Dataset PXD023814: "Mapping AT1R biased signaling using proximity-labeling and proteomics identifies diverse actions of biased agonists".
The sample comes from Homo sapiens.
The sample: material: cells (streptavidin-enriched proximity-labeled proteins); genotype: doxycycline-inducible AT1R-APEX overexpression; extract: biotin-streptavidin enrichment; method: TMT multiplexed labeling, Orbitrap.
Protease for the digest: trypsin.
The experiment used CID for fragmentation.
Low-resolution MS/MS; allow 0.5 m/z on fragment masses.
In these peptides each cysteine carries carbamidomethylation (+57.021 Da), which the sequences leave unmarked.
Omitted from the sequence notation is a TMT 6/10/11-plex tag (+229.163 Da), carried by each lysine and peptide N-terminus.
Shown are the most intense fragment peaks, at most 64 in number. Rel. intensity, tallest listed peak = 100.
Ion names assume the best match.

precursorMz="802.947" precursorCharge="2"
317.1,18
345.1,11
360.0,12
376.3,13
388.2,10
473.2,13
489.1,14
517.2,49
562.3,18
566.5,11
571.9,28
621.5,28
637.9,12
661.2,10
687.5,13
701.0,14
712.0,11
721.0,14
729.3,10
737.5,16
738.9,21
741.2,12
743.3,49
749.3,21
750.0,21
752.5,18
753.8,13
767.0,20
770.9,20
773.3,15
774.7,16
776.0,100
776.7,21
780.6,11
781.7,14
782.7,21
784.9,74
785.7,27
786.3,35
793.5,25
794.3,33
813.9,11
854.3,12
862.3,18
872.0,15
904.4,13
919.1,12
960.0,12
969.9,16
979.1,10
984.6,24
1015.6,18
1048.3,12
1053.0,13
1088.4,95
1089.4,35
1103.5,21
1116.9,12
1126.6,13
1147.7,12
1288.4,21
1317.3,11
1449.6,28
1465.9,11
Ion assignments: y9 1088.4, b5 743.3, b3 517.2, y9 isotope 1089.4, parent-H2O++ 794.3, y5 621.5, b7 984.6, y6 749.3, y11 1288.4, b1 317.1, y7 862.3, a3 489.1, a2 360.0, b2 388.2
Candidate sequences:
1. SAEPELQYVALR [high]
Modified residues: only the fixed ones
Calculated mass: 1603.8773 Da
Matched intensity: 32%
Bonds covered: 6 of 11
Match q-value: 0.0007
Precursor neutral mass: 1603.879 Da
Termini: one end was not made by the enzyme
Residues whose order the peaks leave open: P4-E5, Y8-R12